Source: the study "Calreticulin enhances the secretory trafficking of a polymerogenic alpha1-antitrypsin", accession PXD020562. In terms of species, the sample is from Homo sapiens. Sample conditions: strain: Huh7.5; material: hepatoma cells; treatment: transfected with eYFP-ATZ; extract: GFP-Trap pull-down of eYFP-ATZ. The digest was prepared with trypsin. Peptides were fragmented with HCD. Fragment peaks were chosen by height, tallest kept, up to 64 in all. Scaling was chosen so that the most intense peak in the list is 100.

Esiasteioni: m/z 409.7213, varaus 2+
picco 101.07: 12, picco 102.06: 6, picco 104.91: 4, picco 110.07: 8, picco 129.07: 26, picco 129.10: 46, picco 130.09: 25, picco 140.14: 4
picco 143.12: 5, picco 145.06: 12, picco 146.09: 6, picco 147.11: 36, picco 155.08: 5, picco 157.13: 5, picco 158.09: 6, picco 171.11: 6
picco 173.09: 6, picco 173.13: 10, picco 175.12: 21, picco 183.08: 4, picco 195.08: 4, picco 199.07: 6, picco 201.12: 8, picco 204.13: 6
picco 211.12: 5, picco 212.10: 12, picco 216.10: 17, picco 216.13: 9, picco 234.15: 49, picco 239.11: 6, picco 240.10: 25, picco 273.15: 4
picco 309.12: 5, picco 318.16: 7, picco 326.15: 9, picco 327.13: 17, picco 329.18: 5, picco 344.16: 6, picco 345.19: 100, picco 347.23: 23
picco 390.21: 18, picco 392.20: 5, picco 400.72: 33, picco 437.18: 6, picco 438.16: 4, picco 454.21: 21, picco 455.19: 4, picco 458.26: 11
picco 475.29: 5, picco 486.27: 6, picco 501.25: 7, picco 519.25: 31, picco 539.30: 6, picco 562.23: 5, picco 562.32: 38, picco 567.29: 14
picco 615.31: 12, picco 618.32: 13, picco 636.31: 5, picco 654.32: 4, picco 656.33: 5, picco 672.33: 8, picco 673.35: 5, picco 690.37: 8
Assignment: QQSQLSK (prob. 99%)
Elemental formula: C33H59N11O13
Mass error: -1.6 ppm
Matched intensity: 53%
Bonds covered: 5 of 6
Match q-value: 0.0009
Source protein: Tubulin-specific chaperone E (TBCE, Q15813)
Location: 122-128
Species: Homo sapiens
Observed mass: 817.428 Da
Order not fixed by the main ion series: none
Interpreted peaks: a1 = 101.07, y1-H2O = 129.10, y1-NH3 = 130.09, y1 = 147.11, LS-CO internal = 173.13, LS internal = 201.12, QS internal = 216.10, y2-H2O = 216.13, y2 = 234.15, b2-H2O = 239.11, b2-NH3 = 240.10, y5-NH3^2+ = 273.15, b3-H2O = 326.15, b3-NH3 = 327.13, SQL internal = 329.18, b3 = 344.16, y3 = 347.23, precursor-H2O^2+ = 400.72, b4-H2O = 454.21, b4-NH3 = 455.19, y4-NH3 = 458.26, y4 = 475.29, y5 = 562.32, b5-H2O = 567.29, b6-H2O = 654.32, b6 = 672.33, y6-NH3 = 673.35